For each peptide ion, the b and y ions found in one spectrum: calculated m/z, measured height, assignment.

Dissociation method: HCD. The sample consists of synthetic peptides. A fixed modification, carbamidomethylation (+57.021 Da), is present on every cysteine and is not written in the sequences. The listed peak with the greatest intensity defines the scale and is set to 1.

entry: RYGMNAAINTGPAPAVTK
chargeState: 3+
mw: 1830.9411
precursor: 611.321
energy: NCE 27
peak_mz	I(rel)	assignment
147.11	0.11	y1
248.16	0.05	y2
342.21	0.25	y7^2
347.16	0.20	b6^2
382.68	0.13	b7^2
515.32	0.29	y5
546.77	0.18	b10^2
622.28	0.05	b5
683.41	0.56	y7
693.31	0.33	b6
740.43	0.58	y8
764.35	1.00	b7
841.48	0.22	y9
877.43	0.49	b8
955.52	0.33	y10
991.48	0.20	b9

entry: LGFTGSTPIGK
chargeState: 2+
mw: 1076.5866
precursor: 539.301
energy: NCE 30
peak_mz	I(rel)	assignment
147.11	0.06	y1
171.11	0.21	b2
204.13	0.22	y2
317.22	0.02	y3
318.18	0.14	b3
380.71	0.05	y8^2
414.27	0.45	y4
419.23	0.08	b4
454.25	0.08	y9^2
515.32	0.10	y5
602.35	0.14	y6
659.37	0.97	y7
760.42	1.00	y8
907.49	0.23	y9
964.51	0.58	y10

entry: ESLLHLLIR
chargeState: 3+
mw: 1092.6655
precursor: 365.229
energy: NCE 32
peak_mz	I(rel)	assignment
175.12	0.26	y1
288.20	0.17	y2
326.22	1.00	y5^2
382.76	0.24	y6^2
401.29	0.46	y3
439.30	0.03	y7^2
482.82	0.03	y8^2
514.37	0.94	y4
651.43	0.32	y5
764.51	0.09	y6

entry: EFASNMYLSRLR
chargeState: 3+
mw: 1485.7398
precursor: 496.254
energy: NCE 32
peak_mz	I(rel)	assignment
175.12	0.15	y1
266.17	0.04	y4^2
277.12	0.03	b2
288.20	0.02	y2
322.71	0.04	y5^2
404.25	0.13	y6^2
469.77	0.19	y7^2
526.79	0.39	y8^2
531.34	0.03	y4
570.30	0.94	y9^2
605.82	1.00	y10^2
644.42	0.04	y5
679.36	0.09	y11^2
807.48	0.03	y6

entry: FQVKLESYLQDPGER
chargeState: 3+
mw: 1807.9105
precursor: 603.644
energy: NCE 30
peak_mz	I(rel)	assignment
175.12	0.04	y1
229.62	0.11	y4^2
276.13	0.14	b2
287.14	0.01	y5^2
351.16	0.02	y6^2
361.18	0.03	y3
375.20	0.03	b3
407.71	0.02	y7^2
458.24	1.00	y4
498.26	0.02	b8^2
573.26	0.19	y5
616.38	0.02	b5
701.32	0.31	y6
717.86	0.02	y12^2
745.42	0.03	b6
767.40	0.04	y13^2
814.41	0.12	y7
831.43	0.02	y14^2
832.46	0.09	b7
995.52	0.17	b8
1064.50	0.01	y9
1108.60	0.04	b9

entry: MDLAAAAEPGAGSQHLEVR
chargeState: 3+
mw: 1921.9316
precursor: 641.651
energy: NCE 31
peak_mz	I(rel)	assignment
175.12	0.03	y1
247.07	0.28	b2
274.19	0.09	y2
360.16	0.19	b3
403.23	0.03	y3
431.20	0.04	b4
463.25	0.02	y8^2
498.76	0.03	y9^2
502.23	0.02	b5
516.31	0.05	y4
527.28	0.07	y10^2
573.27	0.02	b6
575.80	1.00	y11^2
640.32	0.04	y12^2
653.37	0.07	y5
675.84	0.05	y13^2
711.36	0.06	y14^2
746.88	0.06	y15^2
781.43	0.03	y6
782.40	0.03	y16^2
868.46	0.03	y7
925.48	0.12	y8
996.52	0.04	y9
1053.54	0.07	y10
1150.60	0.41	y11
1279.64	0.03	y12
1350.68	0.01	y13

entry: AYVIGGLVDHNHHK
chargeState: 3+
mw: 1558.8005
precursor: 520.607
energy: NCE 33
peak_mz	I(rel)	assignment
147.11	0.09	y1
235.11	1.00	b2
284.17	0.19	y2
334.18	0.25	b3
336.67	0.04	y5^2
394.18	0.03	y6^2
421.23	0.06	y3
443.72	0.07	y7^2
500.26	0.05	y8^2
528.77	0.12	y9^2
535.27	0.06	y4
557.28	0.75	y10^2
613.82	0.60	y11^2
663.36	0.34	y12^2
672.33	0.14	y5
744.89	0.02	y13^2
787.36	0.13	y6
886.43	0.09	y7
999.51	0.01	y8
1056.53	0.02	y9
1113.55	0.12	y10

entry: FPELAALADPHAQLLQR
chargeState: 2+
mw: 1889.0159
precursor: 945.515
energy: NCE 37
peak_mz	I(rel)	assignment
175.12	0.09	y1
245.13	0.10	b2
374.17	0.15	b3
416.26	0.02	y3
481.78	0.03	y8^2
487.26	0.03	b4
558.29	0.03	b5
629.33	0.02	b6
657.40	0.03	y5
728.44	0.06	y6
865.50	0.02	y7
962.55	1.00	y8
1077.58	0.04	y9
1148.62	0.08	y10
1261.70	0.06	y11
1332.74	0.07	y12
1403.78	0.06	y13

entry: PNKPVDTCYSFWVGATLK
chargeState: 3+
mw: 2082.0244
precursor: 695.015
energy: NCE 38
peak_mz	I(rel)	assignment
147.11	0.49	y1
212.10	0.60	b2
260.20	0.40	y2
326.18	0.02	b6^2
340.20	0.34	b3
361.24	0.34	y3
432.28	0.15	y4
456.72	0.04	b8^2
489.30	1.00	y5
536.32	0.08	b5
588.37	0.86	y6
651.35	0.14	b6
774.45	0.66	y7
912.42	0.11	b8
921.52	0.30	y8
1008.55	0.31	y9
1171.61	0.14	y10
1309.59	0.02	b11

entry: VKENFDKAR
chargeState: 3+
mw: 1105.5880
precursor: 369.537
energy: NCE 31
peak_mz	I(rel)	assignment
175.12	0.29	y1
187.63	0.05	y3^2
228.17	0.04	b2
245.14	0.04	y4^2
246.16	0.36	y2
309.67	0.01	b5^2
318.68	0.14	y5^2
367.18	0.06	b6^2
374.25	0.62	y3
375.70	0.18	y6^2
440.22	0.32	y7^2
471.26	0.04	b4
489.28	0.40	y4
504.27	1.00	y8^2
636.35	0.26	y5
733.35	0.07	b6
750.39	0.36	y6
879.43	0.32	y7